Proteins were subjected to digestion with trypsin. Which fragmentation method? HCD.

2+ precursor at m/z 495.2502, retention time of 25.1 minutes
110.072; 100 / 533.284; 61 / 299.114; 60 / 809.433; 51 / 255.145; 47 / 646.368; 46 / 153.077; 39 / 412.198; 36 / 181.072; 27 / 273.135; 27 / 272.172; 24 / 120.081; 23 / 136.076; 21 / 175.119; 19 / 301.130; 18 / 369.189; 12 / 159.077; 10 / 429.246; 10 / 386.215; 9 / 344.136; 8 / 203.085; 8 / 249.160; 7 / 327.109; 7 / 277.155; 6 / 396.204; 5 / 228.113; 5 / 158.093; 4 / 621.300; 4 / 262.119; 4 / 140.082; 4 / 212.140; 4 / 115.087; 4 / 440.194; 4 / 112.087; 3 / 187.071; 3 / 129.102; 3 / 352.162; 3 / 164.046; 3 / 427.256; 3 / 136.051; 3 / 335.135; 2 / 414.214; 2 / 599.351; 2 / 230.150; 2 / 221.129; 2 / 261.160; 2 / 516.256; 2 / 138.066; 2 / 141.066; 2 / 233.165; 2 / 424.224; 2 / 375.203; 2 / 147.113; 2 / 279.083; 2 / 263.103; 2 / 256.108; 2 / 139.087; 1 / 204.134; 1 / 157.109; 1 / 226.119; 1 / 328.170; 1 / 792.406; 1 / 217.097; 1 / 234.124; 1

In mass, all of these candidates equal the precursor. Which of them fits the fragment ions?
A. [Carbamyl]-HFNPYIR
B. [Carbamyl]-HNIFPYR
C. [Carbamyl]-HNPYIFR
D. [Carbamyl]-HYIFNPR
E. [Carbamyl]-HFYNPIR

Option D.

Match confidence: very strong, 99%
Peak assignments: 175.119: y1+, 272.172: y2+, 386.215: y3+, 533.284: y4+, 646.368: y5+, 809.433: y6+, 181.072: b1+, 344.136: b2+, 157.109: y1-H2O+, 158.093: y1-NH3+, 255.145: y2-NH3+, 369.189: y3-NH3+, 516.256: y4-NH3+, 792.406: y6-NH3+, 153.077: a1+, 233.165: int. IF-CO, 234.124: int. FN-CO, 249.160: int. YI-CO, 261.160: int. IF, 262.119: int. FN, 277.155: int. YI, 375.203: int. IFN, 424.224: int. YIF, 110.072: immonium H, 112.087: immonium R-NH3, 120.081: immonium F, 136.076: immonium Y